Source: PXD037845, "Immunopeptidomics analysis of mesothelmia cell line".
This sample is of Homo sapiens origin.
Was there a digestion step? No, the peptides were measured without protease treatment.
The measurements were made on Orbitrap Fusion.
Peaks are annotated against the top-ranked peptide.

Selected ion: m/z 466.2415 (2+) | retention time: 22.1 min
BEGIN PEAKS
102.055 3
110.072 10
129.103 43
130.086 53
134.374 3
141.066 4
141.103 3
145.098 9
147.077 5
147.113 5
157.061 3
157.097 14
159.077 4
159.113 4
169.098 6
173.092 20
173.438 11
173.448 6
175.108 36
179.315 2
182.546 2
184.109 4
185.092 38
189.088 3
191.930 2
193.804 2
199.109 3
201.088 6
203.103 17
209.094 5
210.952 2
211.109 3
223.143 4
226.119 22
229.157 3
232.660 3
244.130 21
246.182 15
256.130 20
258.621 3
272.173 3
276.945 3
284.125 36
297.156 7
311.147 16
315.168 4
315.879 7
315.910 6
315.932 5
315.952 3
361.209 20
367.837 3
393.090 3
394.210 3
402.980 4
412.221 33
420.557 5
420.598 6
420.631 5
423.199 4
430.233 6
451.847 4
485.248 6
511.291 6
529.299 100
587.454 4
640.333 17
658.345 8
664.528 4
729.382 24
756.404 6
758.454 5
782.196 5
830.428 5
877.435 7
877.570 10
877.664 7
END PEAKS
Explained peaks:
mz,ion
246.182,y2
361.209,y3
529.299,y5
658.345,y6
729.382,y7
830.428,y8
203.103,b2
229.157,y2-NH3
511.291,y5-H2O
640.333,y6-H2O
185.092,b2-H2O
256.130,b3-H2O
175.108,a2
284.125,int. PAD
315.168,int. ADK
412.221,int. PADK
102.055,immonium E
Best hit: TTAEPADKV [99%]
Modified residues: none
Calculated monoisotopic mass: 930.4658 Da
Precursor mass error: +2.8 ppm
Matched intensity: 47%
Cleavages seen: 6 of 8
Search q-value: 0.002
Source protein: Dystonin (DST, Q03001)
Species: Homo sapiens
Order not fixed by the main ion series: P5-A6, K8-V9